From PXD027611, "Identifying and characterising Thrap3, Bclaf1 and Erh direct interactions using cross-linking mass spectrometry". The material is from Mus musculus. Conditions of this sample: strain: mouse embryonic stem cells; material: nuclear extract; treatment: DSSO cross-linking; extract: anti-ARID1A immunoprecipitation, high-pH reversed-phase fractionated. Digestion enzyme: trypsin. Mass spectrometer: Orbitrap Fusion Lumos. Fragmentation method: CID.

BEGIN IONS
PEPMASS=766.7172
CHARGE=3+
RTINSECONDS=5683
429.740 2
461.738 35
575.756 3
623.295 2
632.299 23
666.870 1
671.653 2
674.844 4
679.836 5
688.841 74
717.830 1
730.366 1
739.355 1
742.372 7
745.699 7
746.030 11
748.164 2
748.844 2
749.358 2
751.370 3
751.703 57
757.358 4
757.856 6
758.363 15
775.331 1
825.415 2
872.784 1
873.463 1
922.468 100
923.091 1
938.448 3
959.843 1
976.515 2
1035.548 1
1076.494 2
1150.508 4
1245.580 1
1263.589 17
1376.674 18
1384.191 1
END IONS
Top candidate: ELFQEM[Oxidation]NIELIPPYM[Oxidation]IASK - 0.60; else something unlisted - 0.40
Peak identities: 825.415 y7, 922.468 y8, 461.738 y8^2+, 1035.548 y9, 1150.508 b9, 1263.589 b10, 1376.674 b11, 429.740 y8-CH4SO^2+, 1245.580 b10-H2O